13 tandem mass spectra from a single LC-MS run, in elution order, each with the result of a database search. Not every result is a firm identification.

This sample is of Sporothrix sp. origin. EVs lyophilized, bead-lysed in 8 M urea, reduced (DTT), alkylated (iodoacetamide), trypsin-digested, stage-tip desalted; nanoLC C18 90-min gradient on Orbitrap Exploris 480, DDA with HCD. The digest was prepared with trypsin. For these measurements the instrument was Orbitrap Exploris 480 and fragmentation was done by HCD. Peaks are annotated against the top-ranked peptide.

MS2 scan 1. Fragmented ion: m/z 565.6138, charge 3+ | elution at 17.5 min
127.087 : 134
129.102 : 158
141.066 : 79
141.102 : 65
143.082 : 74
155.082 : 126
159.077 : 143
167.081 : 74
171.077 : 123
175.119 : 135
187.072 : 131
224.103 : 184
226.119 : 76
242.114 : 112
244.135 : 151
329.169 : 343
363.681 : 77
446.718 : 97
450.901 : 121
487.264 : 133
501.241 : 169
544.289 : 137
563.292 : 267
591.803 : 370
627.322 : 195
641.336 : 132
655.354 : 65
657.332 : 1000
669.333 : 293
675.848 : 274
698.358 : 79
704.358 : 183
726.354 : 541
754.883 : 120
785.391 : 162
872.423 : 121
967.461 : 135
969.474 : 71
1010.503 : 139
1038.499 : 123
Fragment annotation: -
Peptide call: no reliable match
Neutral mass: 1693.820 Da

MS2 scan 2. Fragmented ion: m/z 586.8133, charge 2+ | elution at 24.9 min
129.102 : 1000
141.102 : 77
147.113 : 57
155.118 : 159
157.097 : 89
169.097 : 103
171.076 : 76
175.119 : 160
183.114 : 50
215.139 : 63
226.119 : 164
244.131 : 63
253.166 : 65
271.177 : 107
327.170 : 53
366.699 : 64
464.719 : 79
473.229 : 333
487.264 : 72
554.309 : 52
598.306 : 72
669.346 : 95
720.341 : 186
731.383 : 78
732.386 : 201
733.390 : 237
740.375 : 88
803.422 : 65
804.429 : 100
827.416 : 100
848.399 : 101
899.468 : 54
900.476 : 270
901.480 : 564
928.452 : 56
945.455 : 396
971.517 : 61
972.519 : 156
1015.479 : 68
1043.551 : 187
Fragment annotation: 175.119 [y1+], 464.719 [y8-NH3++], 473.229 [y8++], 720.341 [y6+], 848.399 [y7+], 945.455 [y8+]
Peptide call: KVPQANSSWR (probable, 90%)
Neutral mass: 1171.612 Da

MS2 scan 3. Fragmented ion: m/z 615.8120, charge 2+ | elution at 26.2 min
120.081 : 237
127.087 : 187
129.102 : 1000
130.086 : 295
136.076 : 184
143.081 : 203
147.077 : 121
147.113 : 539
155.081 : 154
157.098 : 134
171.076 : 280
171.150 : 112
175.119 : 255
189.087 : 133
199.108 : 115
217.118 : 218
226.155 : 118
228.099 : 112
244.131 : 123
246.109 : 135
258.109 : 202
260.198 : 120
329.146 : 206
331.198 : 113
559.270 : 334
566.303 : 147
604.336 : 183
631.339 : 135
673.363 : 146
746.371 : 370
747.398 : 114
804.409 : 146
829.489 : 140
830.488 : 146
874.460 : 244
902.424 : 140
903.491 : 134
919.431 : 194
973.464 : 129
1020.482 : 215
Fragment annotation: 129.102 [y1-H2O+], 130.086 [y1-NH3+], 147.113 [y1+], 226.155 [y2-H2O+], 559.270 [y10++], 673.363 [y6+], 804.409 [y7+], 919.431 [y8+], 1020.482 [y9+]
Peptide call: LPTDMESGRPK (secure, 99%)
Neutral mass: 1229.609 Da

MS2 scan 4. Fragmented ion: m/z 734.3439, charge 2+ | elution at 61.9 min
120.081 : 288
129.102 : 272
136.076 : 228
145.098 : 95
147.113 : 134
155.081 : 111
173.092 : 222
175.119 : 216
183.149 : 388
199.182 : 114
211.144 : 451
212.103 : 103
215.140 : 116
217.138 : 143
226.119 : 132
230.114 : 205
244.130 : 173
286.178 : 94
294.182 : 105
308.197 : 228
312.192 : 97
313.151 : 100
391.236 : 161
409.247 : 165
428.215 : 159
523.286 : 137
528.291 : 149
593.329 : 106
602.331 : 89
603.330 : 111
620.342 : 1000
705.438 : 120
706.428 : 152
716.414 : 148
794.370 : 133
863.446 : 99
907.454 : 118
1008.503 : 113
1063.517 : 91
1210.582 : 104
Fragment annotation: 175.119 [y1+], 794.370 [y8+], 907.454 [y9+], 1008.503 [y10+]
Peptide call: DGAGSATLSMAMAGAR picked at isotope +1 (favoured, 75%)
Neutral mass: 1466.673 Da (M+1 peak)

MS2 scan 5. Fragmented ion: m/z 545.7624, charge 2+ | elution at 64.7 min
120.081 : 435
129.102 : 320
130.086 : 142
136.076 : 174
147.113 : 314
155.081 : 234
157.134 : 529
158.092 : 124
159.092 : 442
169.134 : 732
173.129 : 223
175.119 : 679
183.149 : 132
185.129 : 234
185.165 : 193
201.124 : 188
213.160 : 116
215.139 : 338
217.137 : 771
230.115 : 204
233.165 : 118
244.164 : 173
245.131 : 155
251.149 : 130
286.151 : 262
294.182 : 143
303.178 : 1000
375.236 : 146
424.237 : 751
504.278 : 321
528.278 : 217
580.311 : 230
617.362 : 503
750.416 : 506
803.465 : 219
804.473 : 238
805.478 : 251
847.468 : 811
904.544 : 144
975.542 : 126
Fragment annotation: 158.092 [y1-NH3+], 159.092 [imm W], 175.119 [y1+], 375.236 [y3+], 504.278 [y4+], 617.362 [y5+]
Peptide call: GDDWLETVR (probable, 85%)
Neutral mass: 1089.510 Da

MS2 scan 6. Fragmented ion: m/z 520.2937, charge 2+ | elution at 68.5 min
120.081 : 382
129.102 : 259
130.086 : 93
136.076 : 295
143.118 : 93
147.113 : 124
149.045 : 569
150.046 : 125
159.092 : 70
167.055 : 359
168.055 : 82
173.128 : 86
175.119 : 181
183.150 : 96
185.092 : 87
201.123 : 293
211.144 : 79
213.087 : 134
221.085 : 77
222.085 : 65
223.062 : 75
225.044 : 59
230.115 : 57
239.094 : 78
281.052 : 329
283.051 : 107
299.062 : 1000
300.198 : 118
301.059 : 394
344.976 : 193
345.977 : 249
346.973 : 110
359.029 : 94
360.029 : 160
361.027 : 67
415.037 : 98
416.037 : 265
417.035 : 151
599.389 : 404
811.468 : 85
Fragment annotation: 175.119 [y1+], 201.123 [a2+], 300.198 [y5++], 599.389 [y5+], 811.468 [y7+]
Peptide call: DLPDPLLTR (uncertain, 55%)
Neutral mass: 1038.573 Da

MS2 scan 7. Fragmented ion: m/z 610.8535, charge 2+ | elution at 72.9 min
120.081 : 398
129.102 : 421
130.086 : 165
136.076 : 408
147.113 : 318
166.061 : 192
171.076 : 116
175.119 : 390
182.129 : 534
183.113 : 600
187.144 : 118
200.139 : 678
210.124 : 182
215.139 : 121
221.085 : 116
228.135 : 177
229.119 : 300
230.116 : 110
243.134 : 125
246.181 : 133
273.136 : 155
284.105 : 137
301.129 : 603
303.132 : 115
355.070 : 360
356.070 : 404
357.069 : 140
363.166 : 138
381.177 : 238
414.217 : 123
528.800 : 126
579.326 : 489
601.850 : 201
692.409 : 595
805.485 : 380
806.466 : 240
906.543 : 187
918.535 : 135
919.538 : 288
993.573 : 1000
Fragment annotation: 136.076 [imm Y], 175.119 [y1+], 187.144 [int TL-CO], 200.139 [a2+], 210.124 [b2-H2O+], 215.139 [int TL], 228.135 [b2+], 579.326 [y4+], 601.850 [precursor-H2O++], 692.409 [y5+], 805.485 [y6+], 906.543 [y7+], 993.573 [y8+]
Peptide call: QVSTLLYQLR (secure, 98%)
Neutral mass: 1219.692 Da

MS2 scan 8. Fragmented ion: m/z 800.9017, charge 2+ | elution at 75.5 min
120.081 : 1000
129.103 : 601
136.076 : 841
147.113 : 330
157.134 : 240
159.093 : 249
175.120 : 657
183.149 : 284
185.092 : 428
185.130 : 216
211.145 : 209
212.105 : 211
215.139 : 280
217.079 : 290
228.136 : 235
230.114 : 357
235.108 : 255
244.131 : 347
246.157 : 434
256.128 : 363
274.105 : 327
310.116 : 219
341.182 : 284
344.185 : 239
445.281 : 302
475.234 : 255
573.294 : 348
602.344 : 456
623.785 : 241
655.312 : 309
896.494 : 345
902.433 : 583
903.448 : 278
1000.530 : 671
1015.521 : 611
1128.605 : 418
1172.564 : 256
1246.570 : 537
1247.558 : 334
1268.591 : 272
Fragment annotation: 175.120 [y1+], 217.079 [b2+], 274.105 [b3+], 902.433 [y7+], 1015.521 [y8+], 1128.605 [y9+]
Peptide call: SEGAQLLNQIEQDR (probable, 90%)
Neutral mass: 1599.789 Da

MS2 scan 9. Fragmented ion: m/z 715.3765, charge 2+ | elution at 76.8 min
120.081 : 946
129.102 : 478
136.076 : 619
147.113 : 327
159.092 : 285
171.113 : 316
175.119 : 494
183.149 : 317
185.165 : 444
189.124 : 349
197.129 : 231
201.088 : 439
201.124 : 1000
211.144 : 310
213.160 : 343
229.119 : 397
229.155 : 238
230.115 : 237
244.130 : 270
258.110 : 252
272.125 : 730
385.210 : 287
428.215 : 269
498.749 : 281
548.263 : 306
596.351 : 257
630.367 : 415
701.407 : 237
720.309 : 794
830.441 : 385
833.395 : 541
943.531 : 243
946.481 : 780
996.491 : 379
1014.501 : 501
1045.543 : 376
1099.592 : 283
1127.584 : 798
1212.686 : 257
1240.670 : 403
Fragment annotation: 175.119 [y1+], 201.088 [b2+], 244.130 [a3+], 272.125 [b3+], 385.210 [b4+], 548.263 [y4+], 720.309 [y6+], 833.395 [y7+], 946.481 [y8+], 1045.543 [y9+]
Peptide call: AEALVLIGDVC[Carbamidomethyl]NR (secure, 99%)
Neutral mass: 1428.738 Da

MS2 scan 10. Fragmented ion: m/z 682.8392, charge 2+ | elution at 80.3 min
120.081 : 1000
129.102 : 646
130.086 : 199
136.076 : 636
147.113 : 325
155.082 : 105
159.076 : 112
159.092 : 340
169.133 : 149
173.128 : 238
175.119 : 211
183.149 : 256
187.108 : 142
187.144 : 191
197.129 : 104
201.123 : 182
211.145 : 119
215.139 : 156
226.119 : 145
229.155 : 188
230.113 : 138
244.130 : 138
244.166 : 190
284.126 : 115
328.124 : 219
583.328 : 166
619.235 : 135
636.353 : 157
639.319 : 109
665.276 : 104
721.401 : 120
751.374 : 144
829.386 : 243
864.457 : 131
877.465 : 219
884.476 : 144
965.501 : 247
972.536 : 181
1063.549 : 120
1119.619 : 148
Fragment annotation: 129.102 [y1-H2O+], 130.086 [y1-NH3+], 147.113 [y1+], 159.092 [imm W], 284.126 [b3-H2O+], 877.465 [y8+], 1063.549 [y9+]
Peptide call: DSVWSLVDNTTK (favoured, 80%)
Neutral mass: 1363.664 Da

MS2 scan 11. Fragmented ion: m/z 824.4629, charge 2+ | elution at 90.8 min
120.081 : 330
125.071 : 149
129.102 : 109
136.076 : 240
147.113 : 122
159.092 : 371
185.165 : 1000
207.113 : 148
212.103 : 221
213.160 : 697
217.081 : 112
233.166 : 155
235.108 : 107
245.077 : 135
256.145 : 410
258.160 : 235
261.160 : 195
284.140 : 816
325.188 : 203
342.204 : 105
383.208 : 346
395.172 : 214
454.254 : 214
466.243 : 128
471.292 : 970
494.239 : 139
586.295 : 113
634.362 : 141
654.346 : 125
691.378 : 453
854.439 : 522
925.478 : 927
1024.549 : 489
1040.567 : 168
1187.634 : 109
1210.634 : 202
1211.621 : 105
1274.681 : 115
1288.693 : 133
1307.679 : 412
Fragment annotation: 120.081 [imm F], 129.102 [y1-H2O+], 147.113 [y1+], 233.166 [a2+], 261.160 [b2+], 471.292 [b4+], 1274.681 [y11+]
Peptide call: FLLPVQQGEFQLTK (outside chance, 25%); else LLNPLVAVQNFEYK (outside chance, 10%)
More than one peptide fits the precursor and some of the fragments.
Neutral mass: 1646.911 Da
Probably mixed in: IVEPWVAYGYPNLK, 2+, precursor 824.94. Ions: 213.160 [b2+], 342.204 [b3+], 691.378 [y6+], 854.439 [y7+], 925.478 [y8+], 1024.549 [y9+], 1307.679 [y11+]

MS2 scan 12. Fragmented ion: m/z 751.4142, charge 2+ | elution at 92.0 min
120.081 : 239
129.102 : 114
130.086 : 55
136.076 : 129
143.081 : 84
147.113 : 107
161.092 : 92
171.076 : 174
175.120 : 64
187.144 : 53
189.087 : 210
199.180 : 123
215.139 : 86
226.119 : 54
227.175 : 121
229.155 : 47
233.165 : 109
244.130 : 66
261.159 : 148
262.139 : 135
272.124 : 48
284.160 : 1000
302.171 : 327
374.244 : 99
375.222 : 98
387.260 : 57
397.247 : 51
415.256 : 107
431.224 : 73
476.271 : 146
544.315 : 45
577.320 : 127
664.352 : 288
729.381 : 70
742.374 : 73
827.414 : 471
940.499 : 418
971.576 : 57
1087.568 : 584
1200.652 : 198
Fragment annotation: 120.081 [imm F], 129.102 [y1-H2O+], 130.086 [y1-NH3+], 136.076 [imm Y], 147.113 [y1+], 161.092 [a2+], 171.076 [b2-H2O+], 187.144 [int TL-CO], 189.087 [b2+], 199.180 [int LL-CO], 215.139 [int TL], 227.175 [int LL], 233.165 [int LF-CO], 261.159 [int LF], 284.160 [b3-H2O+], 302.171 [b3+], 374.244 [int LLF], 387.260 [a4+], 397.247 [b4-H2O+], 415.256 [b4+], 544.315 [b5-H2O+], 577.320 [y5+], 664.352 [y6+], 827.414 [y7+], 940.499 [y8+], 1087.568 [y9+], 1200.652 [y10+]
Peptide call: STLLFLYSSTLEK (secure, 99%)
Neutral mass: 1500.814 Da

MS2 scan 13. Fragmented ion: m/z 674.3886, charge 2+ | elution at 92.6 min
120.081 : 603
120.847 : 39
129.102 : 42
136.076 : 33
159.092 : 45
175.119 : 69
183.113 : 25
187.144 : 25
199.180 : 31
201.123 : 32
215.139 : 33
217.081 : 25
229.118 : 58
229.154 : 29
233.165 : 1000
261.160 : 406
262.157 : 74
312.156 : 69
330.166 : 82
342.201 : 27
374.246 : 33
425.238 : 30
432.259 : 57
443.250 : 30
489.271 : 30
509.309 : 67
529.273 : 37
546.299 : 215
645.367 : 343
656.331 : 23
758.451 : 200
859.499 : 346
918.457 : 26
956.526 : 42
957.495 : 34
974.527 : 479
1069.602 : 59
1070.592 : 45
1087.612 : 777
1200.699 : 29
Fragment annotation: 120.081 [imm F], 175.119 [y1+], 183.113 [int LS-H2O], 187.144 [int TL-CO], 201.123 [int LS], 215.139 [int TL], 217.081 [int DT], 229.118 [int LD], 233.165 [a2+], 261.160 [b2+], 312.156 [int LDT-H2O], 330.166 [int LDT], 342.201 [int ILD], 374.246 [b3+], 432.259 [y4+], 443.250 [int ILDT], 489.271 [b4+], 529.273 [y5-NH3+], 546.299 [y5+], 645.367 [y6+], 758.451 [y7+], 859.499 [y8+], 957.495 [y9-NH3+], 974.527 [y9+], 1069.602 [b10-NH3+], 1070.592 [y10-NH3+], 1087.612 [y10+], 1200.699 [y11+]
Peptide call: FILDTLVNGLSR (secure, 99%)
Neutral mass: 1346.763 Da